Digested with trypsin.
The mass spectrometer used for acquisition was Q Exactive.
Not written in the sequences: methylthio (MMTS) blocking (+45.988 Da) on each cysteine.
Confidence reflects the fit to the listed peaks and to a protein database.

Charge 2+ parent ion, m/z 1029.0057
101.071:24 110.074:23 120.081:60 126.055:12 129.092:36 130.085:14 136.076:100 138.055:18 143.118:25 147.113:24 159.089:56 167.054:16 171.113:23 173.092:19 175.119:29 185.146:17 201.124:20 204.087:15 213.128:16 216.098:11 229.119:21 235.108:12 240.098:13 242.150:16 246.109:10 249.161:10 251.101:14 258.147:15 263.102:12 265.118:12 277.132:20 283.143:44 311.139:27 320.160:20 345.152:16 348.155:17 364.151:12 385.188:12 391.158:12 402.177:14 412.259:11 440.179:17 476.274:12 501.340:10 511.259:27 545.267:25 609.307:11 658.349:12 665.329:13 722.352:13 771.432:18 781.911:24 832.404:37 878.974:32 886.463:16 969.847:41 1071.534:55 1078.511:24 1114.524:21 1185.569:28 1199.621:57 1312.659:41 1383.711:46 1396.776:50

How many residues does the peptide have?
Residue count: 18.

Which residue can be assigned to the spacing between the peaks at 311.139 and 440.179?
gap=129.040; residue=glutamate (E); residue mass=129.043

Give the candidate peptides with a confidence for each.
YFEAYALQGQDILGSPER - 99%

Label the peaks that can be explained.
101.07: immonium Q; 120.08: immonium F; 136.08: immonium Y; 175.12: y1; 258.15: internal LGS; 283.14: a2; 311.14: b2; 348.16: internal FEA; 364.15: internal EAY; 440.18: b3; 545.27: y5; 658.35: y6; 771.43: y7; 886.46: y8; 1071.53: y10; 1383.71: y13

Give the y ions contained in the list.
y1, y5, y6, y7, y8, y10 and y13.

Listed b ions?
b2 and b3.

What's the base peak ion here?
m/z 136.076 is identified as immonium Y, representing the immonium ion of tyrosine.

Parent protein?
DNA primase (PRIM1, A0A8V1A9G5), residues 222 to 239.